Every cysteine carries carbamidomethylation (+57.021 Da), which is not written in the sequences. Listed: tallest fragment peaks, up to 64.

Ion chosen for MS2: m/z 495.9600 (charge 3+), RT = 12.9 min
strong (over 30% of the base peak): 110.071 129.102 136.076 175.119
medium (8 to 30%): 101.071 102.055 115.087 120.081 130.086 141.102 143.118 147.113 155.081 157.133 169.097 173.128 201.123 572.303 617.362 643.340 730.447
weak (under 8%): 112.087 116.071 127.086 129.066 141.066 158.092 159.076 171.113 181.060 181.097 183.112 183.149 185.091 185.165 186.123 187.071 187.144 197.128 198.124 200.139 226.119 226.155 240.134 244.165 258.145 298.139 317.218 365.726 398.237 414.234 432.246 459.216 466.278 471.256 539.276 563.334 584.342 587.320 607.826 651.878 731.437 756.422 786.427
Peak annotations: 102.06 is imm. E | 129.10 is y1-H2O | 130.09 is y1-NH3 | 147.11 is y1 | 157.13 is a2 | 240.13 is int. SGI-H2O | 258.15 is int. SGI | 317.22 is y3 | 365.73 is y7(2+) | 414.23 is y4-H2O | 432.25 is y4 | 617.36 is y6 | 643.34 is b7 | 730.45 is y7 | 756.42 is b8
ID: LAKGESGILGKDGLK
P(correct): 99%
PTMs: none
Elemental formula: C65H116N18O21
Calculated monoisotopic mass: 1484.8562 Da
Backbone bonds with an ion: 6 of 14
Organism: Homo sapiens
Precursor neutral mass: 1484.858 Da
Order not shown by the fragments: L1-G7, G10-K11, G13-L14

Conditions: Organism of origin: Homo sapiens. Experimental condition: strain: HUVEC (primary human umbilical vein endothelial cells); material: endothelial cells; treatment: interleukin 1-beta; extract: nuclear protein fraction; method: label-free DDA, Q Exactive. Digestion was done with trypsin. Fragmentation by HCD.